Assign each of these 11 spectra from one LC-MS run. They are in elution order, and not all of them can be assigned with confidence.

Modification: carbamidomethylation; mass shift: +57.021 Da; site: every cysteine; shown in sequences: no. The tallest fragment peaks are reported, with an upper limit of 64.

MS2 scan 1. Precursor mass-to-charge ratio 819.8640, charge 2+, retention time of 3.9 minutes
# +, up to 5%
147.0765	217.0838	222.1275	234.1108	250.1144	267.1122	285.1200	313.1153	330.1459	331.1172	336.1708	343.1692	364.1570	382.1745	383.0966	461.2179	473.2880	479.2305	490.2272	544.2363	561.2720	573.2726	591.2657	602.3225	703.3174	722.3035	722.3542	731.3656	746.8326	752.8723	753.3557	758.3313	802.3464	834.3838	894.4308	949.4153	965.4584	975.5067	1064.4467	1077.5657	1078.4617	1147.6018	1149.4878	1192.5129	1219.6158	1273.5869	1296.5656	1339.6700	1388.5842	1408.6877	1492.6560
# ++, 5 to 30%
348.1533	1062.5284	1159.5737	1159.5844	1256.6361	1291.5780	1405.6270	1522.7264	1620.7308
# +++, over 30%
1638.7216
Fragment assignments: 473.2880 y4+, 602.3225 y5+, 731.3656 y6+, 894.4308 y7+, 965.4584 y8+, 1062.5284 y9+, 1159.5737 y10+, 1256.6361 y11+, 383.0966 b4+, 1339.6700 y12-H3PO4+, 285.1200 b4-H3PO4+, 382.1745 b5-H3PO4+, 479.2305 b6-H3PO4+, 1638.7216 precursor+
Sequence: GGST(+79.97)PPPAYEEAVQR
Probability correct: 80%
Other contenders: GGS(+79.97)TPPPAYEEAVQR 15%
The peaks do not settle the modification site.

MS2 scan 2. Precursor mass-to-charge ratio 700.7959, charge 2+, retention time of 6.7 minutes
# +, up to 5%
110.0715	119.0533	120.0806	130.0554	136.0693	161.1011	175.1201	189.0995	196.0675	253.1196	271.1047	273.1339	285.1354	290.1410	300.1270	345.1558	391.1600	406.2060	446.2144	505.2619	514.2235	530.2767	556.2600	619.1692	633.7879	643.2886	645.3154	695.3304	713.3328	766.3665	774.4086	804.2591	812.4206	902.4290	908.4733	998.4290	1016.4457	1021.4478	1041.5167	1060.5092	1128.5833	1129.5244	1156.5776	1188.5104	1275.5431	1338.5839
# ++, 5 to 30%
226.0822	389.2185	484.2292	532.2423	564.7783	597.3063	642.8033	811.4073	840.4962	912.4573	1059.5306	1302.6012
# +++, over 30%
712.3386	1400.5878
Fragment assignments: 175.1201 y1+, 290.1410 y2+, 484.2292 y4+, 597.3063 y5+, 712.3386 y6+, 811.4073 y7+, 406.2060 y7++, 912.4573 y8+, 1059.5306 y9+, 1041.5167 y9-H2O+, 564.7783 y10-H3PO4++, 391.1600 b4-H3PO4+, 1400.5878 precursor+, 110.0715 imm H, 120.0806 imm F
Sequence: SSS(+79.97)FTVDIGHDR
Probability correct: 65%
Other contenders: S(+79.97)SSFTVDIGHDR 20%; SS(+79.97)SFTVDIGHDR 10%
The peaks do not settle the modification site.

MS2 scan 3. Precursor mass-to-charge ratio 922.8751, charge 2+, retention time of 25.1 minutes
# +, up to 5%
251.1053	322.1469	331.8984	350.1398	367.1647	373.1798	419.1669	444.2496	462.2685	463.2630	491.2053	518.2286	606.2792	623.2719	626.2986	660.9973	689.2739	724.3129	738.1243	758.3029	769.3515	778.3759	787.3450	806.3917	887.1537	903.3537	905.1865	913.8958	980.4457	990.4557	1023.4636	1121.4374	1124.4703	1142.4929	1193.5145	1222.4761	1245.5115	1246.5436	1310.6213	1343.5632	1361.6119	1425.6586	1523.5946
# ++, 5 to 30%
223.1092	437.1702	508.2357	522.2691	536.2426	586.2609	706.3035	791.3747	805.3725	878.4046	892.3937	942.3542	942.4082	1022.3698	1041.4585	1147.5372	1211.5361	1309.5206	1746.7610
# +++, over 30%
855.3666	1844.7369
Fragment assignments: 586.2609 y4+, 758.3029 y6+, 855.3666 y7+, 1022.3698 y8+, 1121.4374 y9+, 1222.4761 y10+, 1309.5206 y11+, 251.1053 b2+, 437.1702 b4+, 536.2426 b5+, 623.2719 b6+, 724.3129 b7+, 1523.5946 b14+, 522.2691 y4-CH4SO+, 791.3747 y7-CH4SO+, 1023.4636 y9-H3PO4+, 1211.5361 y11-H3PO4+, 1245.5115 y11-CH4SO+, 606.2792 y11-H3PO4++, 1310.6213 y12-H3PO4+, 1425.6586 y13-H3PO4+, 518.2286 b5-H2O+, 706.3035 b7-H2O+, 805.3725 b8-H2O+, 892.3937 b9-H3PO4+, 223.1092 a2+, 1844.7369 precursor+
Sequence: SYADVSTVS(+79.97)PGDYTM(+15.99)R
Probability correct: 60%
Other contenders: SYADVST(+79.97)VSPGDYTM(+15.99)R 40%
The peaks do not settle the modification site.

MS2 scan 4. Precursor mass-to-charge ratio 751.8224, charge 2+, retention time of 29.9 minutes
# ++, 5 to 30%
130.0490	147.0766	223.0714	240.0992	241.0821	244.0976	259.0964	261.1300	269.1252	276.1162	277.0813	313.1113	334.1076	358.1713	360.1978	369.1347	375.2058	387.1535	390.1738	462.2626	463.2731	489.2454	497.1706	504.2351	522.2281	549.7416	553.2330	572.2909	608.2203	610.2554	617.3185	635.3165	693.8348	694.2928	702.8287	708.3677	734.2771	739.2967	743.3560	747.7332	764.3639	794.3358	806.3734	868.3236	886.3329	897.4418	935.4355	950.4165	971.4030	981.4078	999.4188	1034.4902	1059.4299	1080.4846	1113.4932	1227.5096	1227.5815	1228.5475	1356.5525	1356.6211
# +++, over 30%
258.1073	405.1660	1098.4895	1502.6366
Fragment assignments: 375.2058 y4+, 504.2351 b5+, 886.3329 b9+, 999.4188 b10+, 1356.5525 b14+, 868.3236 b9-H2O+, 981.4078 b10-H2O+
Sequence: ELSSSGTS(+79.97)GIEGNGK
Probability correct: 25%
Other contenders: ELSSSGT(+79.97)SGIEGNGK 25%; ELSS(+79.97)SGTSGIEGNGK 20%; ELS(+79.97)SSGTSGIEGNGK 10%; something unlisted 20%
The peaks do not settle the modification site.

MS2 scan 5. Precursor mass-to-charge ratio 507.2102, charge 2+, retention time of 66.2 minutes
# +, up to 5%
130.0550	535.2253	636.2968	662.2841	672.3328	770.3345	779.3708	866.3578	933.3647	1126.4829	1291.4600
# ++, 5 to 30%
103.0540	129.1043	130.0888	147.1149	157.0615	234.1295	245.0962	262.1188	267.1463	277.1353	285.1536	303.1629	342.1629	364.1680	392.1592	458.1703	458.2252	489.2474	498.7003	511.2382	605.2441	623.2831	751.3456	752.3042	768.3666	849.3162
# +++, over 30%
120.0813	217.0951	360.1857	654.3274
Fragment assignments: 147.1149 y1+, 458.1703 y4+, 605.2441 y5+, 752.3042 y6+, 866.3578 y7+, 262.1188 b2+, 129.1043 y1-H2O+, 130.0888 y1-NH3+, 303.1629 y3-H3PO4+, 360.1857 y4-H3PO4+, 654.3274 y6-H3PO4+, 768.3666 y7-H3PO4+, 849.3162 y7-NH3+, 245.0962 b2-NH3+, 392.1592 b3-NH3+, 234.1295 a2+, 458.2252 precursor-H3PO4++, 498.7003 precursor-NH3++, 120.0813 imm F
Sequence: FNFFGS(+79.97)SK
Probability correct: 50%
Other contenders: FNFFGSS(+79.97)K 45%
The peaks do not settle the modification site.

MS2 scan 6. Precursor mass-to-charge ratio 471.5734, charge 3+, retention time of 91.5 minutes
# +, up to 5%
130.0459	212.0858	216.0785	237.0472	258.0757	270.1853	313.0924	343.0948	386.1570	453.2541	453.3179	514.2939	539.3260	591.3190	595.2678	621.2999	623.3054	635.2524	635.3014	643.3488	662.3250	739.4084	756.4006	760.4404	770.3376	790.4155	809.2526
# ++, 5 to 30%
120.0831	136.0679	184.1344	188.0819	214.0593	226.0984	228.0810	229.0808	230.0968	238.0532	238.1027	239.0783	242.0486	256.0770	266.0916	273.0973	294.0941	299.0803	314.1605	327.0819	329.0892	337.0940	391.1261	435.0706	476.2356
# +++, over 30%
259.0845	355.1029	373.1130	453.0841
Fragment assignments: 476.2356 y4+, 623.3054 y5+, 514.2939 b5+, 643.3488 b6+, 790.4155 b7+, 120.0831 imm F
Sequence: KKGEAEFFEAEK
Probability correct: 90%
Other contenders: none
Chemical formula: C64H97N15O21
Calculated monoisotopic mass: 1411.6983 Da
Precursor error: +0.0 ppm

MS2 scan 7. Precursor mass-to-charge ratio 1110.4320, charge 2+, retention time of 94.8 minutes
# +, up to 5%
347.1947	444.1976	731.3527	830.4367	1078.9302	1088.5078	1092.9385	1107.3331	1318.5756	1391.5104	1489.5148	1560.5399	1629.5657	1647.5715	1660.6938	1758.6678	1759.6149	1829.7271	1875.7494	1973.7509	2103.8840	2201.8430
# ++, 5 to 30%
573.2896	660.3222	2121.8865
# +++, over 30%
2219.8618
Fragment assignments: 347.1947 y3+, 573.2896 y5+, 660.3222 y6+, 731.3527 y7+, 830.4367 y8+, 1088.5078 y10+, 1318.5756 y12+, 1758.6678 y16+, 1829.7271 y17+, 1973.7509 y19+, 1489.5148 b14+, 1560.5399 b15+, 1647.5715 b16+, 1660.6938 y16-H3PO4+, 1875.7494 y19-H3PO4+, 444.1976 b5-H2O+, 1391.5104 b14-H3PO4+, 1629.5657 b16-H2O+, 2219.8618 precursor+
Sequence: M(+15.99)VGSAGS(+79.97)ESDDEEVASPEAEK
Probability correct: 60%
Other contenders: M(+15.99)VGSAGSES(+79.97)DDEEVASPEAEK 35%
The peaks do not settle the modification site.

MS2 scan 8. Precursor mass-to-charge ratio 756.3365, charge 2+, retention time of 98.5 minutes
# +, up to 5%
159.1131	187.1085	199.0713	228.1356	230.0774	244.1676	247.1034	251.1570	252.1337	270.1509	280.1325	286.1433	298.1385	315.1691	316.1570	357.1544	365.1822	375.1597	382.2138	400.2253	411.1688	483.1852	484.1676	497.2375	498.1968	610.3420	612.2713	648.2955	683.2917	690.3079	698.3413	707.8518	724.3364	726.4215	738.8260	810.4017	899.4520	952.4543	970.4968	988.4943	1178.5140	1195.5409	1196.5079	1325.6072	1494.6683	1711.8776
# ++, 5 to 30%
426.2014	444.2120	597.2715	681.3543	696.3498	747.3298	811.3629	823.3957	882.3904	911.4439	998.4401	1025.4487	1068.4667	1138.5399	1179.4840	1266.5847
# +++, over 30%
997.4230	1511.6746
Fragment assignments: 244.1676 y2+, 411.1688 y3+, 498.1968 y4+, 597.2715 y5+, 811.3629 y7+, 882.3904 y8+, 997.4230 y9+, 1068.4667 y10+, 1196.5079 y11+, 648.2955 y12++, 444.2120 b4+, 400.2253 y4-H3PO4+, 899.4520 y9-H3PO4+, 970.4968 y10-H3PO4+, 1178.5140 y11-H2O+, 1179.4840 y11-NH3+, 199.0713 b2-H2O+, 298.1385 b3-H2O+, 426.2014 b4-H2O+, 497.2375 b5-H2O+, 612.2713 b6-H2O+, 683.2917 b7-H2O+, 747.3298 precursor-H2O++, 1511.6746 precursor+, 286.1433 int(ADV), 315.1691 int(SVQ)
Sequence: ESVQADADVVSS(+79.97)PK
Probability correct: 95%
Other contenders: none
Chemical formula: C59H99N16O28P
Calculated monoisotopic mass: 1510.6552 Da
Precursor error: +2.1 ppm

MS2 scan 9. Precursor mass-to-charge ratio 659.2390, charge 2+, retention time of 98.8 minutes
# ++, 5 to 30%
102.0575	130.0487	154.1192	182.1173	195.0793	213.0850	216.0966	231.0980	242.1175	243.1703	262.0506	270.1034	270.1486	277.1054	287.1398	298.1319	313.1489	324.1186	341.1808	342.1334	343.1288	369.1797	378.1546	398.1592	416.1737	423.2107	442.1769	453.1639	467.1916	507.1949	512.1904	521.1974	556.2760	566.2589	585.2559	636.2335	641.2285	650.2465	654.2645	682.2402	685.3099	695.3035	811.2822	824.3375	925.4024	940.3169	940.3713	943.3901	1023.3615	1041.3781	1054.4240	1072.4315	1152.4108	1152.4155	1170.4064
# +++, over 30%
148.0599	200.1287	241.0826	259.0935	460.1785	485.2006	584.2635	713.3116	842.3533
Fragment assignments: 148.0599 y1+, 277.1054 y2+, 378.1546 y3+, 507.1949 y4+, 636.2335 y5+, 216.0966 b3+, 287.1398 b4+, 682.2402 b7+, 811.2822 b8+, 940.3169 b9+, 1041.3781 b10+, 1170.4064 b11+, 130.0487 y1-H2O+, 259.0935 y2-H2O+, 485.2006 b6-H3PO4+, 584.2635 b7-H3PO4+, 713.3116 b8-H3PO4+, 842.3533 b9-H3PO4+, 943.3901 b10-H3PO4+, 1023.3615 b10-H2O+, 1072.4315 b11-H3PO4+, 1152.4108 b11-H2O+, 650.2465 precursor-H2O++, 213.0850 int(ET-H2O), 231.0980 int(ET)
Sequence: SGAAS(+79.97)EVEETEE
Probability correct: 98%
Other contenders: none
Chemical formula: C48H77N12O29P
Calculated monoisotopic mass: 1316.4657 Da
Precursor error: -1.7 ppm

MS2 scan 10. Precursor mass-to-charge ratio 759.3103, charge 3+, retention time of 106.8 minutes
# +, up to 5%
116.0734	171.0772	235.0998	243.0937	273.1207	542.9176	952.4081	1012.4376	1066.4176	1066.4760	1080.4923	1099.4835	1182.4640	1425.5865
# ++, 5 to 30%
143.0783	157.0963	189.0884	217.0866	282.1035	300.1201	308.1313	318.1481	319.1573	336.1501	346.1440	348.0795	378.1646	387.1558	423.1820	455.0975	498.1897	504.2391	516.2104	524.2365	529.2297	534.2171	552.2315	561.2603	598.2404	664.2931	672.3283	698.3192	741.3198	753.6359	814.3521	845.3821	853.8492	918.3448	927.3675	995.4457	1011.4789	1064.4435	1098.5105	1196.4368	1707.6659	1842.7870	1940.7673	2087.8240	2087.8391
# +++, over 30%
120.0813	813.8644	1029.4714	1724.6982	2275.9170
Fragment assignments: 319.1573 y3+, 504.2391 y5+, 561.2603 y6+, 698.3192 y7+, 845.3821 y8+, 1029.4714 y10+, 1425.5865 y13+, 1724.6982 y16+, 927.3675 y17++, 1940.7673 y18+, 2087.8391 y19+, 189.0884 b2+, 336.1501 b3+, 423.1820 b4+, 552.2315 b5+, 952.4081 b9+, 1011.4789 y10-H2O+, 1012.4376 y10-NH3+, 1098.5105 y11-H3PO4+, 664.2931 y13-H3PO4++, 1707.6659 y16-NH3+, 813.8644 y16-H3PO4++, 853.8492 y16-H2O++, 1842.7870 y18-H3PO4+, 995.4457 y19-H3PO4++, 171.0772 b2-H2O+, 318.1481 b3-H2O+, 534.2171 b5-H2O+, 524.2365 a5+, 753.6359 precursor-NH3+++, 2275.9170 precursor+, 300.1201 int(PSD), 120.0813 imm F
Sequence: STFSEPSDTQS(+79.97)PSFHGNAGDK
Probability correct: 95%
Other contenders: none
Chemical formula: C92H135N26O40P
Calculated monoisotopic mass: 2274.9067 Da
Precursor error: +1.1 ppm

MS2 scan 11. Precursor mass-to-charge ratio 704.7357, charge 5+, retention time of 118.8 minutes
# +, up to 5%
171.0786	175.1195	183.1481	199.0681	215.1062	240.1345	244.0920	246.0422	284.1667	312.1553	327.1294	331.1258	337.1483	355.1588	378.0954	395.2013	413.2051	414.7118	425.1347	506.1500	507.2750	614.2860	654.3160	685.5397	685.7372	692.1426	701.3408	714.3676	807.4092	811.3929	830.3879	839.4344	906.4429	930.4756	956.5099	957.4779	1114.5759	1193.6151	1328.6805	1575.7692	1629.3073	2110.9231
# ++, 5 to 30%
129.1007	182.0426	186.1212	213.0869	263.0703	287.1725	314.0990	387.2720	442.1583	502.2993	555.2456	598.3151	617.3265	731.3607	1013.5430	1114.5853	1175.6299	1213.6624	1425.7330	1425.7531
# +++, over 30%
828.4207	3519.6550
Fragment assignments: 175.1195 y1+, 387.2720 y3+, 502.2993 y4+, 617.3265 y5+, 731.3607 y6+, 828.4207 y7+, 414.7118 y7++, 956.5099 y8+, 1013.5430 y9+, 507.2750 y9++, 1114.5853 y10+, 1213.6624 y11+, 1328.6805 y12+, 1425.7330 y13+, 807.4092 y15++, 1629.3073 y29++, 263.0703 b2+, 378.0954 b3+, 506.1500 b4+, 811.3929 y7-NH3+, 598.3151 y11-H2O++, 314.0990 b3-CH4SO+, 442.1583 b4-CH4SO+, 701.3408 precursor-NH3^5, 3519.6550 precursor+, 213.0869 int(PD), 244.0920 int(DQ), 287.1725 int(TGK), 312.1553 int(PDV), 327.1294 int(PND), 413.2051 int(TPDV)
Sequence: DM(+15.99)DQKPLGS(+79.97)PKRENVDSTPDVTGKPNDDLVR
Probability correct: 95%
Other contenders: none
Chemical formula: C142H236N43O57PS
Calculated monoisotopic mass: 3518.6349 Da
Precursor error: +2.1 ppm

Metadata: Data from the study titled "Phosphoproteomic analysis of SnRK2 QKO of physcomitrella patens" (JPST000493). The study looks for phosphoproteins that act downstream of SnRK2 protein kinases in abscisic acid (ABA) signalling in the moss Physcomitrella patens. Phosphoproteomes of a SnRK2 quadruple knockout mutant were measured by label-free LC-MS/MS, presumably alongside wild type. Experimental condition: organism: Physcomitrella patens. Proteins were digested with trypsin. Data were collected on TripleTOF 5600.